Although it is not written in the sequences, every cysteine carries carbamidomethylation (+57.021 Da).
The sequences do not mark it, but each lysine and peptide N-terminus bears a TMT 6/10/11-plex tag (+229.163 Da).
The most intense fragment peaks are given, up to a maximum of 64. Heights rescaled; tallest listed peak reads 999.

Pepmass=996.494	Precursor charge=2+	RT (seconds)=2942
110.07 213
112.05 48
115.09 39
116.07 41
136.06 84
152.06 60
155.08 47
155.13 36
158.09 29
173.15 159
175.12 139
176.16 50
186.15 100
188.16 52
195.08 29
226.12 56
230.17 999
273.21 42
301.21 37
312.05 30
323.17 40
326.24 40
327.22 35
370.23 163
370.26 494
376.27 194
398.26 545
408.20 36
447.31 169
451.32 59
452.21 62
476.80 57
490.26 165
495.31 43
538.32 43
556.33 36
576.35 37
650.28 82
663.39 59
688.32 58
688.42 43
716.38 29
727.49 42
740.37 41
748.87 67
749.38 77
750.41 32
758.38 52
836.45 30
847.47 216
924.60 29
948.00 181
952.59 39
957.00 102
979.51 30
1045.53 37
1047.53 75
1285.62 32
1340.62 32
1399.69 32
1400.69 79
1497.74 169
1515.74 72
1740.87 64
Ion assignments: 376.27: y1 +K, 447.31: y2 +A, 576.35: y3 +E, 663.39: y4 +S, 750.41: y5 +S, 847.47: y6 +P, 327.22: b1 +P, 398.26: b2 +A, 495.31: b3 +P, 1045.53: y8-H3PO4, 1399.69: y11-H3PO4, 748.87: y12-H3PO4^2, 1047.53: b8-H3PO4, 370.26: a2, 323.17: internal-PPQ, 452.21: internal-PPQE, 230.17: whole tag, 749.38: y12-H3PO4^2+i
Suggested sequence: PAPPQEES[+79.9663]PSSEAK
Match confidence: very strong
Modifications: phosphorylation on S8; Calculated mass: 1990.9654 Da; Share of listed intensity explained: 51%; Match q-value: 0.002

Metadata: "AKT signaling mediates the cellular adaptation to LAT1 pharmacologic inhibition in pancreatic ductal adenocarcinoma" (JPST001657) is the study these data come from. The sample was prepared from Homo sapiens. Digestion: trypsin. Data acquired on Q Exactive.